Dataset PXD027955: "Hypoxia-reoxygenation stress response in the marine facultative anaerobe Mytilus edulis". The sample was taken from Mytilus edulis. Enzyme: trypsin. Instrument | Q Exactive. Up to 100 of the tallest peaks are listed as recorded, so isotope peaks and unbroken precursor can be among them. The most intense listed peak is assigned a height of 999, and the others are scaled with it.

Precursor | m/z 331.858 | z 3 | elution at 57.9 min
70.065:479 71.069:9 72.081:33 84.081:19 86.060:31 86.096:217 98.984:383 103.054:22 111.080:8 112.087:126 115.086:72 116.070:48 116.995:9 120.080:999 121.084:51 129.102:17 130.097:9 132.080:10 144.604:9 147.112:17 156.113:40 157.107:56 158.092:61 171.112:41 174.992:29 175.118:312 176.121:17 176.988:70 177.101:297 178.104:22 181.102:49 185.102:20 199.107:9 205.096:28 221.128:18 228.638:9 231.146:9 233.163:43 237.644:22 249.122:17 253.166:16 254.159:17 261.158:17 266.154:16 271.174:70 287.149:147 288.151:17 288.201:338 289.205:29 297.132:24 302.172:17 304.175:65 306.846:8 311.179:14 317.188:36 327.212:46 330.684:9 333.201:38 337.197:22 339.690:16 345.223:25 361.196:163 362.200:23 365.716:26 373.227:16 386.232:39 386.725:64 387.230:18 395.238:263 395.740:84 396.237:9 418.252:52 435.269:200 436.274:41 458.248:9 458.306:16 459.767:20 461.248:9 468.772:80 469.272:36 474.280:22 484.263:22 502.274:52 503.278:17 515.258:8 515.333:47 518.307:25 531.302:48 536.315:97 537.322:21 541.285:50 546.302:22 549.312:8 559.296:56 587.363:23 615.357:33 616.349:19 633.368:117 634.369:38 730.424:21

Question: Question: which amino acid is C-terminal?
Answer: Arginine, symbol R.

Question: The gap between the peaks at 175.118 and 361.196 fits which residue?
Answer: Between the peaks lies a gap of 186.078, matching tryptophan (W), for which the residue mass is 186.079.

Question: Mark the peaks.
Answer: 86.10 [imm. L/I] | 112.09 [imm. R-NH3] | 120.08 [imm. F] | 121.08 [imm. F 13C] | 157.11 [y1-H2O] | 158.09 [y1-NH3] | 175.12 [y1] | 176.12 [y1 13C] | 181.10 [y2++] | 237.64 [y3++] | 311.18 [y4++] | 361.20 [y2] | 362.20 [y2 13C] | 459.77 [y7-H2O++] | 468.77 [y7++] | 469.27 [y7++ 13C] | 474.28 [y3]

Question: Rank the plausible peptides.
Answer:
- GTTLFLWR (0.90)

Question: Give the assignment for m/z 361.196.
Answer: Peak at m/z 361.196, assigned y2: the last 2 residues (WR), charge 1+.

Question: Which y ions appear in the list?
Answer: y1, y2, y3, y4 and y7.